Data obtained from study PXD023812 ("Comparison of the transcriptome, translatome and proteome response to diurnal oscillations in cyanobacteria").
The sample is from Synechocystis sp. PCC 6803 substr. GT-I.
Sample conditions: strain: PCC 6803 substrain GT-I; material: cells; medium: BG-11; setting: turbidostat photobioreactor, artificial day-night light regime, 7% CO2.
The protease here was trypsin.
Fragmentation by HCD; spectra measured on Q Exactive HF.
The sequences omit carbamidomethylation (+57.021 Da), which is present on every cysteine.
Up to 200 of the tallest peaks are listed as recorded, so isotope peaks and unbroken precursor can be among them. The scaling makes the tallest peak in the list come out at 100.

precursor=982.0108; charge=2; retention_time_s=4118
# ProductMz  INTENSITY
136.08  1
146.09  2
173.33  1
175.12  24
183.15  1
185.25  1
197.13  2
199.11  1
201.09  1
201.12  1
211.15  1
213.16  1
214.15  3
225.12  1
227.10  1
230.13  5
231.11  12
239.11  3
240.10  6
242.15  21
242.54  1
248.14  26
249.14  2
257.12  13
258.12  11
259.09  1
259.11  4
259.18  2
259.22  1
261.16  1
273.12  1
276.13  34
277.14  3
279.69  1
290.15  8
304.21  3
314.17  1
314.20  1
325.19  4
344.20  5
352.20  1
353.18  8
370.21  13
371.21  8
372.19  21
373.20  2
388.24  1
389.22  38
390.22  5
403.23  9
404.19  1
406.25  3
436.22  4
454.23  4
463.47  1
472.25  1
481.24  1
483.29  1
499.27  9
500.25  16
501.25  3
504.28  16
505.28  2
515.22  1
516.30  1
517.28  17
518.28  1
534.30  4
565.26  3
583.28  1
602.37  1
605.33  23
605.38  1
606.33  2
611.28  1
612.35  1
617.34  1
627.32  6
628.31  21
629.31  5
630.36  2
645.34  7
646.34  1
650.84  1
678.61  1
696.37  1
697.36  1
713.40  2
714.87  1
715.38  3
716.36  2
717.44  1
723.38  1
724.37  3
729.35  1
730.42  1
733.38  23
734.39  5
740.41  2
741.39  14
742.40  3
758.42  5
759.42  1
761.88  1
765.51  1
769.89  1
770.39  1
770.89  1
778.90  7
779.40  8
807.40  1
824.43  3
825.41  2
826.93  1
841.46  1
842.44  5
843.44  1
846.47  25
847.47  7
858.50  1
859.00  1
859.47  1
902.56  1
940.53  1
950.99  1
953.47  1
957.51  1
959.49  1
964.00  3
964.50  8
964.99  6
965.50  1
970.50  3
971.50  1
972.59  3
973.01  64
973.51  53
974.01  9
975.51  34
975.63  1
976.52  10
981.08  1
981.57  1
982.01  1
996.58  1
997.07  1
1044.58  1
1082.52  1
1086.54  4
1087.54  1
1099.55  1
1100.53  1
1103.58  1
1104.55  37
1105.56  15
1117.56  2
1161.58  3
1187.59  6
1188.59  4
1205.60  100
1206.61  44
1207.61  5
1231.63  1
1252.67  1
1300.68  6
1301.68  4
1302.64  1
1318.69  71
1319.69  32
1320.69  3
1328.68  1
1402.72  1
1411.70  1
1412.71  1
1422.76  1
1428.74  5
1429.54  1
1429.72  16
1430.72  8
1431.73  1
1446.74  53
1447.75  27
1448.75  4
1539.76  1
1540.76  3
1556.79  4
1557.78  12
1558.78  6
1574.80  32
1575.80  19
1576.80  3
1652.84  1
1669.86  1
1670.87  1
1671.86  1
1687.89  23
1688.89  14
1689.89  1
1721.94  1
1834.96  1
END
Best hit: QFLQQLTEELQTTLDR, very strong, 99%
Calculated monoisotopic mass: 1962.0058 Da; Share of listed intensity explained: 87%; Bond coverage: 15 of 15; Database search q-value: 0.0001; Neutral mass: 1962.007 Da
Ion assignments:
y1: 175.12
internal LQ-CO: 214.15
internal LQ: 242.15
a2: 248.14
a2 13C: 249.14
internal QQ: 257.12
b2-H2O: 258.12
internal EE: 259.09
b2-NH3: 259.11
internal FL: 261.16
y2-NH3: 273.12
b2: 276.13
b2 13C: 277.14
y2: 290.15
internal LQQ: 370.21
b3-NH3: 372.19
b3-NH3 13C: 373.20
b3: 389.22
b3 13C: 390.22
y3: 403.23
internal LQQL: 483.29
b4-H2O: 499.27
b4-NH3: 500.25
b4-NH3 13C: 501.25
y4: 504.28
y4 13C: 505.28
b4: 517.28
b4 13C: 518.28
y5: 605.33
y5 13C: 606.33
a5: 617.34
b5-H2O: 627.32
b5-NH3: 628.31
b5-NH3 13C: 629.31
b5: 645.34
b5 13C: 646.34
y11-H2O^2: 650.84
y12-H2O^2: 714.87
y6-H2O: 715.38
y6-NH3: 716.36
a6: 730.42
y6: 733.38
y6 13C: 734.39
b6-H2O: 740.41
b6-NH3: 741.39
b6-NH3 13C: 742.40
b6: 758.42
b6 13C: 759.42
y13-H2O^2: 778.90
y13-NH3^2: 779.40
b7-H2O: 841.46
b7-NH3: 842.44
b7-NH3 13C: 843.44
y7: 846.47
y7 13C: 847.47
b7: 859.47
b8-H2O: 970.50
parent-H2O^2: 973.01
parent-H2O^2 13C: 973.51
parent-H2O^2 13C2: 974.01
y8: 975.51
y8 13C: 976.52
parent^2: 982.01
y9-H2O: 1086.54
y9-H2O 13C: 1087.54
b9-H2O: 1099.55
b9-NH3: 1100.53
y9: 1104.55
y9 13C: 1105.56
b9: 1117.56
y10-H2O: 1187.59
y10-H2O 13C: 1188.59
y10: 1205.60
y10 13C: 1206.61
y10 13C2: 1207.61
y11-H2O: 1300.68
y11-H2O 13C: 1301.68
y11: 1318.69
y11 13C: 1319.69
y11 13C2: 1320.69
y12-H2O: 1428.74
y12-NH3: 1429.72
y12-NH3 13C: 1430.72
y12-NH3 13C2: 1431.73
y12: 1446.74
y12 13C: 1447.75
y12 13C2: 1448.75
y13-H2O: 1556.79
y13-NH3: 1557.78
y13-NH3 13C: 1558.78
y13: 1574.80
y13 13C: 1575.80
y13 13C2: 1576.80
y14-H2O: 1669.86
y14-NH3: 1670.87
y14-NH3 13C: 1671.86
y14: 1687.89
y14 13C: 1688.89
y14 13C2: 1689.89
y15: 1834.96